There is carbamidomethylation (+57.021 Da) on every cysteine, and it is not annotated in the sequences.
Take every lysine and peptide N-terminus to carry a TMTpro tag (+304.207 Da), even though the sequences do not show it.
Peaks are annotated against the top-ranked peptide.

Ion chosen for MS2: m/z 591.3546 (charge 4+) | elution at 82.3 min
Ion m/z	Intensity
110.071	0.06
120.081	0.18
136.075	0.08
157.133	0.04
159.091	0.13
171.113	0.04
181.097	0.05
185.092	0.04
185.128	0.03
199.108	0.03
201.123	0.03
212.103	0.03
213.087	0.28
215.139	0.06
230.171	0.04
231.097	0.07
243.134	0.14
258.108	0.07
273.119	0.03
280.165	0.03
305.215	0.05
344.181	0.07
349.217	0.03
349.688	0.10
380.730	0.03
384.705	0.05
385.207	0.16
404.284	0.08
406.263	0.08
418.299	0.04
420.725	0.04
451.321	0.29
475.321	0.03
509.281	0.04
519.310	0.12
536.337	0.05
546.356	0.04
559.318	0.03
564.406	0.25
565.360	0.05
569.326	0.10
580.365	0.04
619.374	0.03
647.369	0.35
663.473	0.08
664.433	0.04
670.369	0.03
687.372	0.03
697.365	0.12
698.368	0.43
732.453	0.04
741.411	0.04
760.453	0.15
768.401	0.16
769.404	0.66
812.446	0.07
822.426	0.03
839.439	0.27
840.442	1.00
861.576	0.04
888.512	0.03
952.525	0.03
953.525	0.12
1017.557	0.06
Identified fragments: y1+ +K at 451.321, y2+ +I at 564.406, y3+ +V at 663.473, y5+ +PT at 861.576, b1+ +V at 404.284, b2+ +D at 519.310, b3+ +Q at 647.369, b4+ +I at 760.453, b5+ +Q at 888.512, b6+ +E at 1017.557, a3+ at 619.374, TGN internal at 273.119, tag ion at 305.215
Proposed sequence: VDQIQEIVTGNPTVIK - 0.99
Elemental formula: C93[13C]14H182N22[15N]4O32
Calculated monoisotopic mass: 2361.3765 Da
Precursor error: +5.4 ppm
Matched intensity: 22%
Bonds covered: 10 of 15
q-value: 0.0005
Organism: Homo sapiens
Observed mass: 2361.389 Da

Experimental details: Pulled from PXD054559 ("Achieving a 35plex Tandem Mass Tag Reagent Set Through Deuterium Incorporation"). Origin (species): Homo sapiens. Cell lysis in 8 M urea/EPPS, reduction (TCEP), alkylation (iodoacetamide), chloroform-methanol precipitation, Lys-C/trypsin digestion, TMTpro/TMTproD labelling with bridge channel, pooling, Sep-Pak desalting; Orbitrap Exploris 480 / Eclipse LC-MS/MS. Sample conditions: material: cells. Proteins were digested with trypsin. How were the ions fragmented? By HCD.